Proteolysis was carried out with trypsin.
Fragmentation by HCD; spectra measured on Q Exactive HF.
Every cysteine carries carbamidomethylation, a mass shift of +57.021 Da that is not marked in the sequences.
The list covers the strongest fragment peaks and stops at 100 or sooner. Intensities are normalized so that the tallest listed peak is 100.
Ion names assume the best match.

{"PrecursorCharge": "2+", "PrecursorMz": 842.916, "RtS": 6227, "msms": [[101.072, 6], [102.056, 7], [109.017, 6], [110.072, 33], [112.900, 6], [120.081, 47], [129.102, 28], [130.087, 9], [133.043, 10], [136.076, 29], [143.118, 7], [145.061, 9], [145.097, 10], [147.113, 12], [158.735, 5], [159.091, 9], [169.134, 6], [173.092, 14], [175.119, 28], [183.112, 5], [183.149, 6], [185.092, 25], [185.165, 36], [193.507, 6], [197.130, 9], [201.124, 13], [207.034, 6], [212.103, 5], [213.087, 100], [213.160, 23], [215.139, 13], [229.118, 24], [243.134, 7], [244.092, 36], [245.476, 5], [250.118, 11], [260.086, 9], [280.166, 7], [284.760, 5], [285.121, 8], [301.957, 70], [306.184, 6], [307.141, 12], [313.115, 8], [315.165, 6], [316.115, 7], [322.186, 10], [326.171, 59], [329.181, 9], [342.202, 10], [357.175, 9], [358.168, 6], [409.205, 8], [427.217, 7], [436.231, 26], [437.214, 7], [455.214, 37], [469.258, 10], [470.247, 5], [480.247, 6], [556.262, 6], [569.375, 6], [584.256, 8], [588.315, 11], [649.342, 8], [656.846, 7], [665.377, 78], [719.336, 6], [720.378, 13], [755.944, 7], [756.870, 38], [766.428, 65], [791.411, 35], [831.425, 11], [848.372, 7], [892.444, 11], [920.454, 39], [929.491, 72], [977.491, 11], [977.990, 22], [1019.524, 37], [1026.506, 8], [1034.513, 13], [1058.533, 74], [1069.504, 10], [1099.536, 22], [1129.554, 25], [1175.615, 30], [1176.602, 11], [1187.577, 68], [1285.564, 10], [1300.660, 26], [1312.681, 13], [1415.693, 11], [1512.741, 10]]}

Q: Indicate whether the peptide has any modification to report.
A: None.

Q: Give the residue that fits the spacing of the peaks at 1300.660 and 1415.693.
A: Peak-to-peak difference 115.033; matches aspartate (D), residue mass 115.027.

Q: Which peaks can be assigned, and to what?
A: 175.119: y1 +R; 322.186: y2 +F; 469.258: y3 +F; 665.377: y5 +PV; 766.428: y6 +T; 929.491: y7 +Y; 1058.533: y8 +E; 1187.577: y9 +E; 1300.660: y10 +L; 1415.693: y11 +D; 1512.741: y12 +P; 756.870: y12²⁺; 173.092: b2 +AT; 480.247: b5-H2O; 145.097: a2; 326.171: internal PDL; 427.217: internal TPDL; 455.214: internal PDLE; 584.256: internal PDLEE; 102.056: imm(E); 120.081: imm(F); 136.076: imm(Y)

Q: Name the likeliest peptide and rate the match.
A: ATPDLEEYTPVFFR
Confidence: 99%

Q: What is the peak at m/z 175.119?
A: m/z 175.119, ion y1, the last residue (R), charge 1+.

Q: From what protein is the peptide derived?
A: Beta-fructofuranosidase, insoluble isoenzyme CWINV4 (CWINV4, Q8W413), residues 456 to 469; the same sequence is also encoded elsewhere (other genes: 2).

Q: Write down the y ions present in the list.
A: y1, y2, y3, y5, y6, y7, y8, y9, y10, y11 and y12.